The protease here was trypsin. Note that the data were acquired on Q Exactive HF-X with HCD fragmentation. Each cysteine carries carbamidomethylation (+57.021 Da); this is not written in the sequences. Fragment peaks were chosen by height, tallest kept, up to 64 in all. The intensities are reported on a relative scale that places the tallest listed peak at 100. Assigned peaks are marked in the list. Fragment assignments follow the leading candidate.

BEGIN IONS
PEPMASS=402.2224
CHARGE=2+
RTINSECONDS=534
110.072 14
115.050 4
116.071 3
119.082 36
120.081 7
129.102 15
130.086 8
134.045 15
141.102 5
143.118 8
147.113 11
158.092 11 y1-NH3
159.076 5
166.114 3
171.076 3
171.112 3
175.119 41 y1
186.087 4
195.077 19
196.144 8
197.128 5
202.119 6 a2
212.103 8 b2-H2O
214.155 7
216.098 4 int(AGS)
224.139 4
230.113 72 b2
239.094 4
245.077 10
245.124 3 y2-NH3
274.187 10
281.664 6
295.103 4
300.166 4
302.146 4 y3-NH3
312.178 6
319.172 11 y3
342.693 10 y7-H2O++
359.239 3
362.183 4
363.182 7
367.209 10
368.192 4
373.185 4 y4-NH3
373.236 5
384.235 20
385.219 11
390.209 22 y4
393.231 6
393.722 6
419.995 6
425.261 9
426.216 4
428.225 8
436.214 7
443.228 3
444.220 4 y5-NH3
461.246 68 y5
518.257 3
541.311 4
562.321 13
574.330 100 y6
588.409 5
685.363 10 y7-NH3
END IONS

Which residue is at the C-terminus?
The residue is arginine (R).

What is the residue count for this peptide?
Peptide length = 8 residues.

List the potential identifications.
TQIAAGSR (prob. 99%)

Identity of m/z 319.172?
That peak, m/z 319.172, is y3: the last 3 residues (GSR), charge 1+.